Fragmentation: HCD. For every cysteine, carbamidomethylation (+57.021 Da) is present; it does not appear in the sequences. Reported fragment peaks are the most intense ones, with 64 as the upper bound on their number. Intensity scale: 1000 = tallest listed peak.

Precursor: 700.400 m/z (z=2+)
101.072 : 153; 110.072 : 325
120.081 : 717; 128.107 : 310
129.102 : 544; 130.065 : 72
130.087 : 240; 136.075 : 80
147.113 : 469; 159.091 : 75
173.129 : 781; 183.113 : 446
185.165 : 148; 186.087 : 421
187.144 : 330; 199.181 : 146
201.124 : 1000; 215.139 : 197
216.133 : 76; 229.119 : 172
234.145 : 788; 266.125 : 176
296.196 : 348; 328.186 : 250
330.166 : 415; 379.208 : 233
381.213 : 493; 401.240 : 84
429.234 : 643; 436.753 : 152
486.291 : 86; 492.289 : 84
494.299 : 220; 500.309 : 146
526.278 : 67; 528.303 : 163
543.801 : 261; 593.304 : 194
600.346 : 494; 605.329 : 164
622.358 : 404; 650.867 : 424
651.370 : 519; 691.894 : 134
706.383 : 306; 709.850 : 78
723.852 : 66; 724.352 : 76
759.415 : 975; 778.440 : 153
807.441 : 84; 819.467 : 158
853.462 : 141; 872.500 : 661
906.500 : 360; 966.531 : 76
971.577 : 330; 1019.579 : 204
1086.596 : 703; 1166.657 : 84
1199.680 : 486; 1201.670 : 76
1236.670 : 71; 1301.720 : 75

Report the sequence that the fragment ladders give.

The precursor, m/z 700.400 with charge state 2+, has neutral mass 1398.785 Da.

y-ion ladder, read starting at the C-terminus, from H2O plus a proton (19.018):
y1 147.113: +128.095 = K
y2 234.145: +87.032 = S
y3 381.213: +147.068 = F
y4 494.299: +113.086 = L/I
y5 622.358: +128.059 = Q
y6 759.415: +137.057 = H
y7 872.500: +113.085 = L/I
y8 971.577: +99.077 = V
y9 1086.596: +115.019 = D
y10 1199.680: +113.084 = L/I
From the end of the y ladder to the whole peptide (MH+): 200.11 = a gap that may be L/I + S, or T + V (this step gives no order)

b series, read from the N-terminus, starting from a proton (1.007):
b2 201.124: +200.117 = a gap that may be L/I + S, or T + V (this step gives no order)
b4 429.234: +228.110 = a gap that may be D + L/I, or E + V, or M + P (this step gives no order)
b5 528.303: +99.069 = V
b7 778.440: +250.137 = a gap that may be H + L/I (this step gives no order)
b8 906.500: +128.060 = Q
b10 1166.657: +260.157 = a gap that may be F + L/I (this step gives no order)
From: last b ion; to: whole peptide (MH+ - H2O); difference: 215.13 = a gap that may be K + S (this step gives no order)

The steps fix <gap 200.117>LDVLHQLFSK, where a mass stands for residues that they leave open. Leu and Ile weigh the same, so both are written L.

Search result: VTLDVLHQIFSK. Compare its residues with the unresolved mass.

VT weighs 200.116, for the gap of 200.117.
Its calculated mass is 1398.787 Da, and the precursor gives 1398.785.

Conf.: confident, 99%
Annotated peaks:
mz,ion
101.072,Imm-Q
110.072,Imm-H
120.081,Imm-F
129.102,y1-H2O+
130.087,y1-NH3+
147.113,y1+
173.129,a2+
183.113,b2-H2O+
187.144,int TL-CO
201.124,b2+
215.139,int TL
216.133,y2-H2O+
229.119,int LD
234.145,y2+
266.125,int HQ
296.196,b3-H2O+
328.186,int LDV
330.166,int TLD
379.208,int LHQ
381.213,y3+
401.240,a4+
429.234,b4+
436.753,y7++
486.291,y8++
494.299,y4+
500.309,a5+
526.278,int HQIF
528.303,b5+
543.801,y9++
600.346,y10++
605.329,y5-NH3+
622.358,y5+
650.867,y11++
651.370,y11++ isotope
691.894,precursor-NH3++
759.415,y6+
778.440,b7+
872.500,y7+
906.500,b8+
971.577,y8+
1086.596,y9+
1166.657,b10+
1199.680,y10+
1236.670,b11-NH3+